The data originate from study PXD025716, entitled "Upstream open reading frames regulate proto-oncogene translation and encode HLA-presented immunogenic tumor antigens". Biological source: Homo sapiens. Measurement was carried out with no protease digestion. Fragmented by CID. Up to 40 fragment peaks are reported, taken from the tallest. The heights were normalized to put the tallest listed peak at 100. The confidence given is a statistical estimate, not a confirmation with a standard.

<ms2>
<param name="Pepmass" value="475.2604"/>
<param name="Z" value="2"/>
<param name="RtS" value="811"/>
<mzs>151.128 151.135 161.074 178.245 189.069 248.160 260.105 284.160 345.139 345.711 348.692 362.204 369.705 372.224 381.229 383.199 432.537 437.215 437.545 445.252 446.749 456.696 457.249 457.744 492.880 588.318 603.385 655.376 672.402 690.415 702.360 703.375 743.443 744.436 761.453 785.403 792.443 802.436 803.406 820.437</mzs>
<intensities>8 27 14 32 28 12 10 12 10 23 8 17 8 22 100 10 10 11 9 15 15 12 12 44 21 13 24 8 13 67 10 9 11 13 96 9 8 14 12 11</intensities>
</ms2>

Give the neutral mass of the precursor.
Result 948.506 Da; calc: (m/z − 1.00728) × 2.

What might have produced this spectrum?
1) GMASKINTK 0.99

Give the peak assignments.
381.229 y7++, 761.453 y7+, 690.415 y6+, 189.069 b2+, 603.385 y5+, 345.711 y6++, 372.224 y7-H2O++, 362.204 y3+, 446.749 y8++, 161.074 a2+, 672.402 y6-H2O+, 588.318 b6+, 803.406 b8+, 248.160 y2+, 743.443 y7-H2O+, 702.360 b7+, 260.105 b3+, 785.403 b8-H2O+

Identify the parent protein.
General transcription factor II-I (GTF2I, P78347), residues 656 to 664.

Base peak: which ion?
m/z 381.229 is due to y7++, that is, the last 7 residues (ASKINTK), charge 2+.

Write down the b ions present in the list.
b2, b3, b6, b7 and b8.